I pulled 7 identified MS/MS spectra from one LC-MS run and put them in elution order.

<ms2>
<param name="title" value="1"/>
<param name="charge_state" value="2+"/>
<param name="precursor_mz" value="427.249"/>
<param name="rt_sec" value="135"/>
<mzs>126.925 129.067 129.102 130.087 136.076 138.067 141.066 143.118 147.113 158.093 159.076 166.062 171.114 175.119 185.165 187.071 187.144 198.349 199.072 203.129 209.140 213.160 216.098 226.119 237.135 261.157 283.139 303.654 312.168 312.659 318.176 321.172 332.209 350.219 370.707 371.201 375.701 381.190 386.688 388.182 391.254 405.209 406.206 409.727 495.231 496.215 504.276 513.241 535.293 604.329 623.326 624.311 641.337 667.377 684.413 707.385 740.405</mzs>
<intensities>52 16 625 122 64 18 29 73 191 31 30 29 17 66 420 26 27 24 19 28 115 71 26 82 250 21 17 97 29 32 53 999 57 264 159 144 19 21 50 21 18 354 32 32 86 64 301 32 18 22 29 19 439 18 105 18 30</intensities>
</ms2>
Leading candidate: LVHVSGNK, 0.99
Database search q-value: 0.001
Identified fragments:
129.10  y1-H2O
130.09  y1-NH3
147.11  y1
185.17  a2
209.14  VH-CO internal
213.16  b2
237.14  VH internal
261.16  y2
312.17  y6-H2O²⁺
312.66  y6-NH3²⁺
318.18  y3
321.17  y6²⁺
332.21  b3-H2O
350.22  b3
370.71  y7²⁺
381.19  HVSG internal
388.18  y4-NH3
405.21  y4
504.28  y5
623.33  y6-H2O
624.31  y6-NH3
641.34  y6
707.39  b7
740.41  y7

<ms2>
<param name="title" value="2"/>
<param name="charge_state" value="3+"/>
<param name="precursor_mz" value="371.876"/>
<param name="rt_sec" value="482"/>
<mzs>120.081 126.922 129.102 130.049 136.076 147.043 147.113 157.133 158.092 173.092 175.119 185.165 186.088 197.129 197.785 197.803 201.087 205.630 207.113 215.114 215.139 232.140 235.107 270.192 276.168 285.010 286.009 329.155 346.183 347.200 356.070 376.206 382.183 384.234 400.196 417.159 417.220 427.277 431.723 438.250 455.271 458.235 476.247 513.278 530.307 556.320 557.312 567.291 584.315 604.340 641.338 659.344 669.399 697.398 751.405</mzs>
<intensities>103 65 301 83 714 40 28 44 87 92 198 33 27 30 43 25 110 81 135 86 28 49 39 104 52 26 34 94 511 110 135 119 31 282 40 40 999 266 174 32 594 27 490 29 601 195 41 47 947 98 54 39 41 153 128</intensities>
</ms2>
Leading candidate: RLNAELANGR, 0.99
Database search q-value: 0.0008
Identified fragments:
158.09  y1-NH3
173.09  AE-CO internal
175.12  y1
186.09  NA internal
201.09  AE internal
215.11  y2-NH3
232.14  y2
270.19  b2
329.16  y3-NH3
346.18  y3
376.21  b7-NH3²⁺
384.23  b3
400.20  y4-NH3
417.22  y4
427.28  a4
438.25  b4-NH3
455.27  b4
513.28  y5-NH3
530.31  y5
556.32  a5
557.31  parent²⁺
567.29  b5-NH3
584.32  b5
641.34  y6-H2O
659.34  y6
669.40  a6
697.40  b6
751.41  b7-NH3

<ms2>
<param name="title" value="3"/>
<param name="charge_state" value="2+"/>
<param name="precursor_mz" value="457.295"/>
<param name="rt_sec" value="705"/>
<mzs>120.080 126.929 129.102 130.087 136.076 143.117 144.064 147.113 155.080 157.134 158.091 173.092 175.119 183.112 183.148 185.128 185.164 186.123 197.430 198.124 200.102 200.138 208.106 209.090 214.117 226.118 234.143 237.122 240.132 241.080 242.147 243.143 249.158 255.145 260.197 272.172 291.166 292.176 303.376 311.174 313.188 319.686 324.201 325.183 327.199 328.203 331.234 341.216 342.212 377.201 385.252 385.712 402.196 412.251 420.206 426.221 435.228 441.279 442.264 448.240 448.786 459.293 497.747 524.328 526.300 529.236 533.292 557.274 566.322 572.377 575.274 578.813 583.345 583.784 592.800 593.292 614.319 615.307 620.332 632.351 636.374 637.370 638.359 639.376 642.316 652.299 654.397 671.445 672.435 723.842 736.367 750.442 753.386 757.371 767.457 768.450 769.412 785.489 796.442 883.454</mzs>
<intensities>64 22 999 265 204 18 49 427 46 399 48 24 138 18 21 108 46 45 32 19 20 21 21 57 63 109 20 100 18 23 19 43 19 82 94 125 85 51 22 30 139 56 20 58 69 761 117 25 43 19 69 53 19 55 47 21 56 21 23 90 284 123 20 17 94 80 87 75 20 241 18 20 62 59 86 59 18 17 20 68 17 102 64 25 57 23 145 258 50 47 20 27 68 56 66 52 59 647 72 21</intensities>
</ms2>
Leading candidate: KNVIQALK, 0.99
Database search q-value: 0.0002
Identified fragments:
129.10  y1-H2O
130.09  y1-NH3
147.11  y1
226.12  b2-NH3
243.14  b2
260.20  y2
313.19  IQA internal
324.20  b3-H2O
325.18  b3-NH3
331.23  y3
341.22  VIQ internal
342.21  b3
441.28  y4-H2O
442.26  y4-NH3
448.79  parent-NH3²⁺
459.29  y4
572.38  y5
637.37  b6-NH3
654.40  b6
671.45  y6
785.49  y7

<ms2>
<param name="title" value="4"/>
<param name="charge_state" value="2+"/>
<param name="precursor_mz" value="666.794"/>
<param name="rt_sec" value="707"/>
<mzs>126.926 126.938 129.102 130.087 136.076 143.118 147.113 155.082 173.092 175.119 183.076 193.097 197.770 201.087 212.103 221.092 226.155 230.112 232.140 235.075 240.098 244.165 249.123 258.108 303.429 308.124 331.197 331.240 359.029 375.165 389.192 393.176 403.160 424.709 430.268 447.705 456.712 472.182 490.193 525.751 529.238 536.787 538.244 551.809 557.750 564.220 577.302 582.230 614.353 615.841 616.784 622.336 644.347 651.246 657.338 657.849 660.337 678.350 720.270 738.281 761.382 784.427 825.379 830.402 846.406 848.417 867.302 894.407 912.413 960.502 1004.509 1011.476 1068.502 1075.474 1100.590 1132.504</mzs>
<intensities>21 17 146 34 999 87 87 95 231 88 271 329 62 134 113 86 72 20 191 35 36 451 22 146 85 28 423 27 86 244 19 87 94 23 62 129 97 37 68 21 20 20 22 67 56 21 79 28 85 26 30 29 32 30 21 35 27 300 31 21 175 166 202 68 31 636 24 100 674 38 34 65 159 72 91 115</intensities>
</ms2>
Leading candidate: EAGYSM[Oxidation]TM[Oxidation]VSPK, 0.99
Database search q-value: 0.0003
Identified fragments:
129.10  y1-H2O
130.09  y1-NH3
136.08  Y immonium
147.11  y1
173.09  a2
183.08  b2-H2O
193.10  GY-CO internal
201.09  b2
221.09  GY internal
226.16  y2-H2O
230.11  a3
235.08  SM[Oxidation] internal
240.10  b3-H2O
244.17  y2
258.11  b3
308.12  GYS internal
331.20  y3
403.16  b4-H2O
430.27  y4
447.71  y8-H2O²⁺
456.71  y8²⁺
490.19  b5-H2O
529.24  y9-H2O²⁺
538.24  y9²⁺
557.75  y10-H2O²⁺
577.30  y5
614.35  y6-CH4SO
660.34  y6-H2O
678.35  y6
738.28  b7-H2O
761.38  y7-CH4SO
825.38  y7
848.42  y8-CH4SO
894.41  y8-H2O
912.41  y8
1011.48  y9-CH4SO
1068.50  y10-CH4SO
1075.47  y9
1132.50  y10

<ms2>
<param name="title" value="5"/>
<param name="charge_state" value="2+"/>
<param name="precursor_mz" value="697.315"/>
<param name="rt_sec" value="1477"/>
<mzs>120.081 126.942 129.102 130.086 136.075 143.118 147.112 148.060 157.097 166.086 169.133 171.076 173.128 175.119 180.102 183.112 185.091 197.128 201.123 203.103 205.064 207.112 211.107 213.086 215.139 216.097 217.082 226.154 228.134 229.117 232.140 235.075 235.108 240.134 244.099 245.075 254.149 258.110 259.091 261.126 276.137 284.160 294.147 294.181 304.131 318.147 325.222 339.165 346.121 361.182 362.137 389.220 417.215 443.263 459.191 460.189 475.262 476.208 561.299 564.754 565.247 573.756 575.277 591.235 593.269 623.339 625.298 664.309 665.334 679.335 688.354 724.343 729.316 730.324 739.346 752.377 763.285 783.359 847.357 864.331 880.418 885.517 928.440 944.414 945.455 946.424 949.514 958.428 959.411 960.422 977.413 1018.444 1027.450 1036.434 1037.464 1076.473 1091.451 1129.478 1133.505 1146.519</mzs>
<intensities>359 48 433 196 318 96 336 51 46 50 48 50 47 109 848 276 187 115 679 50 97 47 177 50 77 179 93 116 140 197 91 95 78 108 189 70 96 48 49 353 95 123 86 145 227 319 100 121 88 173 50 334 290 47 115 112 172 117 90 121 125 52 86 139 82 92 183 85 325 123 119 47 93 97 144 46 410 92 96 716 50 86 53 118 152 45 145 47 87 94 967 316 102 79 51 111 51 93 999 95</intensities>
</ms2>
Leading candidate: IM[Oxidation]GVLTGDDDEGR, 0.99
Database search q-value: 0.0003
Identified fragments:
175.12  y1
197.13  b2-CH4SO
232.14  y2
254.15  b3-CH4SO
261.13  b2
304.13  M[Oxidation]GV internal
318.15  b3
361.18  y3
389.22  a4
417.22  b4
476.21  y4
591.24  y5
763.29  y7
864.33  y8
959.41  y9-H2O
960.42  y9-H2O M+1
977.41  y9
1133.51  y11

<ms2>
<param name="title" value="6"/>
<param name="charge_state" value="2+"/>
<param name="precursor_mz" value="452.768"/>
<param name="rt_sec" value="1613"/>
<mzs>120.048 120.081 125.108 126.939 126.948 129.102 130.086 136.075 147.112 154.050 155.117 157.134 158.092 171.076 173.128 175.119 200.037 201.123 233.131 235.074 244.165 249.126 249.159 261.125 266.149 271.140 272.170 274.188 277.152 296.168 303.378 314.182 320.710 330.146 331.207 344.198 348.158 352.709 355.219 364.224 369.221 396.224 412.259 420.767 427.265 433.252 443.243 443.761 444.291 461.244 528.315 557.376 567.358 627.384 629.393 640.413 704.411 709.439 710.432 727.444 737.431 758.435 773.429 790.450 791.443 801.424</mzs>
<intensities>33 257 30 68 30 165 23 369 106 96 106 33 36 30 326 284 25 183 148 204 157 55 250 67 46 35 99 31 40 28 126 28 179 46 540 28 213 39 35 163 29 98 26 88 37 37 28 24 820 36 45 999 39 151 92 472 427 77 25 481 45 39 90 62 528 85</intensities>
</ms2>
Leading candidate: LSM[Oxidation]IIGVR, 0.99
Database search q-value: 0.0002
Identified fragments:
158.09  y1-NH3
173.13  a2
175.12  y1
201.12  b2
233.13  M[Oxidation]I-CO internal
235.07  SM[Oxidation] internal
261.13  M[Oxidation]I internal
274.19  y2
314.18  y3-NH3
320.71  y6-CH4SO²⁺
330.15  b3-H2O
331.21  y3
344.20  y6-NH3²⁺
348.16  b3
352.71  y6²⁺
364.22  y7-CH4SO²⁺
396.22  y7²⁺
420.77  parent-CH4SO²⁺
427.27  y4-NH3
443.76  parent-H2O²⁺
444.29  y4
461.24  b4
557.38  y5
640.41  y6-CH4SO
704.41  y6
727.44  y7-CH4SO
773.43  y7-H2O
791.44  y7

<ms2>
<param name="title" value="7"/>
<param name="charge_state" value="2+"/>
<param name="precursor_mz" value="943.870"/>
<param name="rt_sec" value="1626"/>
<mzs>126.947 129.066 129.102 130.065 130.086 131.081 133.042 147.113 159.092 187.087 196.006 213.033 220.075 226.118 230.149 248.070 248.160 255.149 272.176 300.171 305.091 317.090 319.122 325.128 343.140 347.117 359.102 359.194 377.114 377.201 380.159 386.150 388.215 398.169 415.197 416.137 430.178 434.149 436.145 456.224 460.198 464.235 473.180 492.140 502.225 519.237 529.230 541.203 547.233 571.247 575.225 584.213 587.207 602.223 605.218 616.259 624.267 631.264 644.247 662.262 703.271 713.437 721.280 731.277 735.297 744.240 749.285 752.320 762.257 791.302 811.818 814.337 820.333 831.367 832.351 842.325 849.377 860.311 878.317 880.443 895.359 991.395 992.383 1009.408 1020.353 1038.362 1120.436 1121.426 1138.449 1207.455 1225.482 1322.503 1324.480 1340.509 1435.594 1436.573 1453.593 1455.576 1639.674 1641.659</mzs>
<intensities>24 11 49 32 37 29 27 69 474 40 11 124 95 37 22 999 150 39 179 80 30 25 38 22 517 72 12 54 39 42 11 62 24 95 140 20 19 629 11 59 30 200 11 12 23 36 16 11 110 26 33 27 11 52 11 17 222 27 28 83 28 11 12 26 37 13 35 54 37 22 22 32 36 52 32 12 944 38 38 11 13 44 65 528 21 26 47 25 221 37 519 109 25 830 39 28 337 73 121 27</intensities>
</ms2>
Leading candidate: SC[Carbamidomethyl]WLDSEC[Carbamidomethyl]PQC[Carbamidomethyl]SETK, 0.99
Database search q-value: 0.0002
Identified fragments:
129.10  y1-H2O
130.09  y1-NH3
133.04  C(cam) immonium
147.11  y1
159.09  W immonium
220.08  a2
226.12  PQ internal
230.15  y2-H2O
248.07  b2
248.16  y2
272.18  WL-CO internal
300.17  WL internal
319.12  C[Carbamidomethyl]W-CO internal
347.12  C[Carbamidomethyl]W internal
359.10  SEC[Carbamidomethyl]-H2O internal
359.19  y3-H2O
377.11  SEC[Carbamidomethyl] internal
377.20  y3
386.15  C[Carbamidomethyl]PQ internal
415.20  WLD internal
416.14  b3-H2O
434.15  b3
460.20  C[Carbamidomethyl]WL internal
464.24  y4
473.18  PQC[Carbamidomethyl]S internal
492.14  DSEC[Carbamidomethyl] internal
519.24  a4
547.23  b4
575.23  C[Carbamidomethyl]WLD internal
602.22  PQC[Carbamidomethyl]SE internal
624.27  y5
644.25  b5-H2O
662.26  b5
703.27  PQC[Carbamidomethyl]SET internal
731.28  b6-H2O
735.30  y6-NH3
749.29  b6
752.32  y6
820.33  y13²⁺
831.37  y7-H2O
832.35  y7-NH3
849.38  y7
991.40  y8-H2O
992.38  y8-NH3
1009.41  y8
1020.35  b8-H2O
1038.36  b8
1120.44  y9-H2O
1121.43  y9-NH3
1138.45  y9
1225.48  y10
1322.50  y11-H2O
1340.51  y11
1435.59  y12-H2O
1436.57  y12-NH3
1453.59  y12
1639.67  y13

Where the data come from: The digest was prepared with trypsin. The method of fragmentation was HCD.